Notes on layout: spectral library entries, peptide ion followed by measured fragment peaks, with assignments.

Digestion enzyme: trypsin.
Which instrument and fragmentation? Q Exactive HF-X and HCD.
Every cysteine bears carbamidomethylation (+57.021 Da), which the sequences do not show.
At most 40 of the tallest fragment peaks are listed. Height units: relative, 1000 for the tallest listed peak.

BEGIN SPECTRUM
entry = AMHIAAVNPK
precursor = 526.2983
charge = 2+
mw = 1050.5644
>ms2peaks
104.055  55 = immonium M;
110.073  795 = immonium H;
120.083  132;
127.089  184;
129.104  283 = y1-H2O;
130.088  106 = y1-NH3;
136.078  505;
138.068  66;
147.115  227 = y1;
159.079  117;
175.093  163 = a2;
207.116  102;
223.159  311 = HI-CO internal;
226.158  165 = y2-H2O;
244.169  729 = y2;
249.101  89;
251.154  279 = HI internal;
269.110  108 = MH internal;
296.161  76;
313.191  51;
322.138  243 = b3-H2O;
340.149  1000 = b3;
341.188  122 = y3-NH3;
358.214  213 = y3;
388.201  64;
425.256  850 = y8 2+;
453.235  178 = b4;
457.283  71 = y4;
490.778  68 = y9 2+;
492.301  70;
508.777  67;
524.273  118 = b5;
528.322  163 = y5;
595.310  149 = b6;
599.359  839 = y6;
606.344  122;
694.380  92 = b7;
712.445  524 = y7;
808.426  66 = b8;
849.506  124 = y8
END SPECTRUM
Estimated probability: 99%